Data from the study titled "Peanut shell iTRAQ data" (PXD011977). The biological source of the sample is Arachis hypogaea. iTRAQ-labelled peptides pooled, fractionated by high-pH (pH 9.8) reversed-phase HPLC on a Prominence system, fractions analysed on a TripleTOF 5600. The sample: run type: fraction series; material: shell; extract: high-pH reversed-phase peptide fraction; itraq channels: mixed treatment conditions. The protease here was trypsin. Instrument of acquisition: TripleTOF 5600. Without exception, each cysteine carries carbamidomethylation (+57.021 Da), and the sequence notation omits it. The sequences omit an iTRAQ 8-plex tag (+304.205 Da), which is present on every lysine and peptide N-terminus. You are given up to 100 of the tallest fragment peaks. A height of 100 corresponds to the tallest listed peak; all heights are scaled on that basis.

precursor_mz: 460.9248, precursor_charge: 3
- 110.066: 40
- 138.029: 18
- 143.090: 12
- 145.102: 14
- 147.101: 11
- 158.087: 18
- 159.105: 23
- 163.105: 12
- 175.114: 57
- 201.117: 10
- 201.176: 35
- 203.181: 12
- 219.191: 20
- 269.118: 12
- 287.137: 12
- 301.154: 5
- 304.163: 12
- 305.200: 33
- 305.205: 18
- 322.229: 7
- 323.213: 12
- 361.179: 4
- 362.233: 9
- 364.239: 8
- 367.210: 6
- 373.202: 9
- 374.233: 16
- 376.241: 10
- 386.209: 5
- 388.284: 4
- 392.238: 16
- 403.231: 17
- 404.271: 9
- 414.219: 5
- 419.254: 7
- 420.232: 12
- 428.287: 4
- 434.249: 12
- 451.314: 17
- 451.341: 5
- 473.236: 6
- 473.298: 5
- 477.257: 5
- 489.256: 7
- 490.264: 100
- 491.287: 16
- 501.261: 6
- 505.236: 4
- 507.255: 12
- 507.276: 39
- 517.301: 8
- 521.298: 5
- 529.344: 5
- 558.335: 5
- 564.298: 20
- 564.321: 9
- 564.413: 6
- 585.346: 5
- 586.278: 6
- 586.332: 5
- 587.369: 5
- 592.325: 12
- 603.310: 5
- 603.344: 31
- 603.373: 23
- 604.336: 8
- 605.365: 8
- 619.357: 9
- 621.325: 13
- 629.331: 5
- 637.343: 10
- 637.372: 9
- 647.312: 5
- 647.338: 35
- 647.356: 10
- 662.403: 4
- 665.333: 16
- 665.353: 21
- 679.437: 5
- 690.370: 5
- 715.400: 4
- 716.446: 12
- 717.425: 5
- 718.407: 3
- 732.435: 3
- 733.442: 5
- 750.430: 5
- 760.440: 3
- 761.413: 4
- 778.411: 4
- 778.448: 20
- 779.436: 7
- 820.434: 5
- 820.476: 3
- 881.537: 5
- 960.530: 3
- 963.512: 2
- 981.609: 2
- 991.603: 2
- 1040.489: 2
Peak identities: 304.163 (y2 +ER); 403.231 (y3 +V); 490.264 (y4 +S); 603.344 (y5 +I); 392.238 (b1 +S); 507.276 (b2 +D); 564.298 (b3 +G); 665.333 (b4 +T); 778.411 (b5 +L); 287.137 (y2-NH3); 386.209 (y3-NH3); 473.236 (y4-NH3); 585.346 (y5-H2O); 489.256 (b2-H2O); 647.338 (b4-H2O); 960.530 (b7-H2O); 750.430 (a5)
First choice: SDGTLISVER
Reliability: high
Other contenders: none in contention
Chemical formula: C51[13C]7H101N16[15N]O21
Monoisotopic mass: 1379.7563 Da
Share of listed intensity explained: 28%
Backbone bonds with an ion: 8 of 9
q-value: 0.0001
Neutral mass: 1379.753 Da
Stretches of unproven order: E9-R10